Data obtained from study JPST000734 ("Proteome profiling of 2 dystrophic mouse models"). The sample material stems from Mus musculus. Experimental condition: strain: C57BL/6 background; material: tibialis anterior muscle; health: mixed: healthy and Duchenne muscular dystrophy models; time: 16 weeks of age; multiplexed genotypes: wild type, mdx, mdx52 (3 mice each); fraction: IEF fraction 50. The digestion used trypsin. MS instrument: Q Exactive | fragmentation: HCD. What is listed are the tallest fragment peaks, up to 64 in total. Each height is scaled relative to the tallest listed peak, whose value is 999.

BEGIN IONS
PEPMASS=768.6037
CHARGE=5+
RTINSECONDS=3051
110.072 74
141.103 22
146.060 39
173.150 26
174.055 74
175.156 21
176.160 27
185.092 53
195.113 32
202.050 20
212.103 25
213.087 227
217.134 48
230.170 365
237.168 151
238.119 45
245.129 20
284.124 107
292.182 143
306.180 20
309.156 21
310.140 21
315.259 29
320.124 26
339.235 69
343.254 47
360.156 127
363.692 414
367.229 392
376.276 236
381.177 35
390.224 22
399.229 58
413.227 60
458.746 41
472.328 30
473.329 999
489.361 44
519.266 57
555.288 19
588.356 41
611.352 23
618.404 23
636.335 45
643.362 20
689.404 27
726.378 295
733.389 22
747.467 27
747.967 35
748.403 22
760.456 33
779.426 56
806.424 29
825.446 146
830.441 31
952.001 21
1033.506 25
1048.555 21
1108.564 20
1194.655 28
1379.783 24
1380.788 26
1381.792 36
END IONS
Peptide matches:
* (tmt)-HPFDVPDAPPPPNIVDVRHDSVSLTW(diox)TDPK(tmt) - 30%
Measured neutral mass: 3837.982 Da
Peak annotations: 110.072 is H immonium; 185.092 is internal PD-CO; 195.113 is internal PP; 212.103 is internal PN; 213.087 is internal PD; 217.134 is internal PF-CO; 230.170 is tag ion; 237.168 is y2^2; 245.129 is internal PF; 284.124 is internal PDA; 306.180 is b3^2; 309.156 is internal PPN; 320.124 is internal TW(diox); 339.235 is a1; 360.156 is internal PFD; 363.692 is b4^2; 367.229 is b1; 376.276 is y1; 381.177 is internal PDAP; 413.227 is b5^2; 473.329 is y2; 519.266 is b7^2; 588.356 is y3; 611.352 is b3; 636.335 is internal PPNIVD; 689.404 is y4; 726.378 is b4; 825.446 is b5; 1108.564 is b8